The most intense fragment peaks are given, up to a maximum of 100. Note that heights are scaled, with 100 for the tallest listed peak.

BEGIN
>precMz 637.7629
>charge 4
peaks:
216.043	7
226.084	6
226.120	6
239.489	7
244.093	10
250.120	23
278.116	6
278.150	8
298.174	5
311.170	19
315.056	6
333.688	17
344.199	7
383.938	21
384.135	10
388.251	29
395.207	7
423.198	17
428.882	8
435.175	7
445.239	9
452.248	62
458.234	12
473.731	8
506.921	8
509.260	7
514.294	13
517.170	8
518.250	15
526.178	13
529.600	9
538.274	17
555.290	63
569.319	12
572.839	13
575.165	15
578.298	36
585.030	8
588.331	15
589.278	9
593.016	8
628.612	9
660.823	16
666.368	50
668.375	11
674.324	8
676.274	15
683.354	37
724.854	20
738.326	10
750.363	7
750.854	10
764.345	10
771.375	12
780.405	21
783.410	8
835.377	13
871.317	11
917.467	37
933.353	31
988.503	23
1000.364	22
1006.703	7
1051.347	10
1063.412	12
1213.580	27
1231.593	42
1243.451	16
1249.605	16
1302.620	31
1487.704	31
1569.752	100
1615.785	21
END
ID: DGLHFLPHASSSAQS[+79.9663]PC[+57.0215]GS[+79.9663]PGM[+15.9949]K[+4.0251] (99%)
Mods: phosphorylation on S15, carbamidomethylation on C17, phosphorylation on S19, oxidation on M22 and a SILAC label on K23
Molecular formula: C100H152[2H]4N30O40P2S2
Explained intensity: 39%
Bond coverage: 13 of 22
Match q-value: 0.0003
Protein match: Girdin (CCDC88A, Q3V6T2)
Measured neutral mass: 2547.022 Da
Peak identities:
m/z 298.174: y2
m/z 388.251: y4-CH4SO
m/z 395.207: a4
m/z 423.198: b4
m/z 452.248: y4
m/z 538.274: b10^2
m/z 578.298: y6-H3PO4
m/z 660.823: b13^2
m/z 676.274: y6
m/z 683.354: b6
m/z 724.854: b14^2
m/z 738.326: y7-H3PO4
m/z 780.405: b7
m/z 835.377: y8-H3PO4
m/z 917.467: b8
m/z 933.353: y8
m/z 988.503: b9
m/z 1063.412: y19^2
m/z 1231.593: b12-H2O
m/z 1249.605: b12
m/z 1302.620: b13-H2O

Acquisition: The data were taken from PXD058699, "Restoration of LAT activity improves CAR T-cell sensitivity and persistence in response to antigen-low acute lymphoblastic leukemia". The material is from Homo sapiens. Protein digestion was performed with trypsin. These spectra were measured on Q Exactive HF-X. Note that fragments of known charge are reported as if singly charged.